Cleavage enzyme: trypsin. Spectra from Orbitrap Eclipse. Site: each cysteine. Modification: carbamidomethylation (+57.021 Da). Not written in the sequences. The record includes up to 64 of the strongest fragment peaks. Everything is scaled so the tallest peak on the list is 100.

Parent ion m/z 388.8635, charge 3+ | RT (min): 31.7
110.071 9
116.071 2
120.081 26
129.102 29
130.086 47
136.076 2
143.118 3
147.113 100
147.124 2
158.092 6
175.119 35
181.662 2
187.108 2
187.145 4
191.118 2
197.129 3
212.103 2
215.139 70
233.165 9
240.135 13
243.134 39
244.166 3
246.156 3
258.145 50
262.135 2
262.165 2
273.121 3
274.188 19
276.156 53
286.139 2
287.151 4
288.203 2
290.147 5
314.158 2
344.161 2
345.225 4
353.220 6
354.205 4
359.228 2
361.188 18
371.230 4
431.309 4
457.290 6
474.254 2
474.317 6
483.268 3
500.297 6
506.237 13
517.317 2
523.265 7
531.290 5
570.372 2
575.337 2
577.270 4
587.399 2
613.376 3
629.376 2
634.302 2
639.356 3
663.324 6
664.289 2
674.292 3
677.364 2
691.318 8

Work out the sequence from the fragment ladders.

Since the precursor at m/z 388.8635 has charge 3+, its neutral mass is 1163.569 Da.

The y series is read from the C-terminus and starts from water plus a proton (19.018):
y1 175.119: +156.101 = R
y2 290.147: +115.028 = D
y3 361.188: +71.041 = A
y5 531.290: +170.102 = a gap, perhaps A + V, or G + L/I
MH+ exceeds the last y ion by 633.29, corresponding to residues not identified by this step

b ladder, read from the N-terminal end, beginning with a proton (1.007):
b? 506.237: +505.230 = residues not identified by this step
b? 634.302: +128.065 = Q
b? 691.318: +57.016 = G

b 691.318 plus y 361.188 differs from the neutral mass plus two protons by 113.08 = L/I

Putting the steps together: [gap 505.230]QGLADR. This is not a full sequence. I and L are not distinguished.

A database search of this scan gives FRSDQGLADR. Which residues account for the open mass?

505.230 = FRSD (calculated 505.228)
Whole peptide: calculated 1163.568 Da, measured 1163.569.

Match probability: 99%
Peak identities:
  120.08 F immonium
  158.09 y1-NH3
  175.12 y1
  273.12 y2-NH3
  287.15 b2-NH3
  290.15 y2
  344.16 y3-NH3
  361.19 y3
  506.24 b4
  531.29 y5
  634.30 b5
  663.32 a6
  674.29 b6-NH3
  691.32 b6